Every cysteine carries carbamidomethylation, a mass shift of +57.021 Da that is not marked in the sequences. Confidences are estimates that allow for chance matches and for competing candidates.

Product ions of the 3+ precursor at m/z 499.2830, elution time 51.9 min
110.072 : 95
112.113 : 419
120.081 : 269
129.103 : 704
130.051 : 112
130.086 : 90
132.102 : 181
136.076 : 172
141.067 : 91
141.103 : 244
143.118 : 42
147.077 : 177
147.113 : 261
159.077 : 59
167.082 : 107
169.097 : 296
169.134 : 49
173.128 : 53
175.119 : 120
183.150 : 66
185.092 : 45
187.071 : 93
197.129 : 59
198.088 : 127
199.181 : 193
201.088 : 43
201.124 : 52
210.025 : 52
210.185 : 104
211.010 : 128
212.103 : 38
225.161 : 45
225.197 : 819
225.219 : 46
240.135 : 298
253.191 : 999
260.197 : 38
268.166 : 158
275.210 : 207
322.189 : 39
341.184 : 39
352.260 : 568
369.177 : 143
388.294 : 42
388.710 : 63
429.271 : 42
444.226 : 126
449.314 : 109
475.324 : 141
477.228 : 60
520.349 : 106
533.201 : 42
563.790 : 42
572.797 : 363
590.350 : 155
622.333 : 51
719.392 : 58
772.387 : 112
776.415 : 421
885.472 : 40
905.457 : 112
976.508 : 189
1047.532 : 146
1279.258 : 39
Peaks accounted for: 147.113: y1, 275.210: y2, 388.294: y3, 475.324: y4, 590.350: y5, 719.392: y6, 776.415: y7, 388.710: y7^2, 905.457: y8, 976.508: y9, 1047.532: y10, 572.797: y11^2, 622.333: y12^2, 253.191: b2, 352.260: b3, 449.314: b4, 520.349: b5, 129.103: y1-H2O, 130.086: y1-NH3, 444.226: y8-H2O^2, 563.790: y11-H2O^2, 112.113: a1, 225.197: a2, 141.103: internal PA-CO, 159.077: internal EG-CO, 169.097: internal PA, 169.134: internal VP-CO, 173.128: internal SL-CO, 187.071: internal EG, 197.129: internal VP, 201.088: internal AE, 201.124: internal SL, 240.135: internal PAA, 268.166: internal VPA, 369.177: internal PAAE
Leading candidate: [Delta:H(2)C(2)]-LLVPAAEGEDSLKK (high, 90%)
Modifications: an acetaldehyde adduct on the N-terminus; Mass error: -1.5 ppm; Bond coverage: 12 of 13; Residues whose order the peaks leave open: L1-L2

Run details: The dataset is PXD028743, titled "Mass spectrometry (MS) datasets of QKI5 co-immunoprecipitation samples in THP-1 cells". The sample comes from Homo sapiens. Sample conditions: strain: THP-1; material: nuclear lysate; treatment: anti-QKI5 immunoprecipitation. The peptides result from digestion with trypsin. The instrument in this experiment was Q Exactive; ions were fragmented by HCD.